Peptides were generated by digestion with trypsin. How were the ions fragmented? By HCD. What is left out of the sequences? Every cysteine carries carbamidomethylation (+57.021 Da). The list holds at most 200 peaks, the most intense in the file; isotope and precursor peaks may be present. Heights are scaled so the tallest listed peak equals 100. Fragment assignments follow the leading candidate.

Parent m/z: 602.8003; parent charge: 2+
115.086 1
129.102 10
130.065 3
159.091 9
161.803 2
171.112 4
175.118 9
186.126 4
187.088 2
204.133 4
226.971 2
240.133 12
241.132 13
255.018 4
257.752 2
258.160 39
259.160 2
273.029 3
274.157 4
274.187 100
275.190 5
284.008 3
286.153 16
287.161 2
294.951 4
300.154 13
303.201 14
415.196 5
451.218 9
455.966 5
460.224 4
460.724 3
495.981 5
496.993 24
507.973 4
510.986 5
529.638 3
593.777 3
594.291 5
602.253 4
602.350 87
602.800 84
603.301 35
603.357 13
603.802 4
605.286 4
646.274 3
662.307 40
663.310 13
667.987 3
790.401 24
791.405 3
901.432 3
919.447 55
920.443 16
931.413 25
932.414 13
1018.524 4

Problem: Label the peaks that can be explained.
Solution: 175.118 -> y1 +R; 274.187 -> y2 +V; 605.286 -> y5 +SED; 662.307 -> y6 +G; 790.401 -> y7 +K; 919.447 -> y8 +E; 460.224 -> y8++; 286.153 -> b2 +WV; 415.196 -> b3 +E; 931.413 -> b8; 901.432 -> y8-H2O; 451.218 -> y8-H2O++; 258.160 -> a2; 594.291 -> parent-NH3++; 602.800 -> parent++; 159.091 -> imm(W); 275.190 -> y2 isotope; 460.724 -> y8++ isotope; 603.301 -> parent++ isotope; 603.802 -> parent++ 2nd isotope; 663.310 -> y6 isotope; 791.405 -> y7 isotope; 920.443 -> y8 isotope; 932.414 -> b8 isotope

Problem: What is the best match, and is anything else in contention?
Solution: WVEKGSEDVR
Probability: 99%

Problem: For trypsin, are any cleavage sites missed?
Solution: 1 missed, following K4.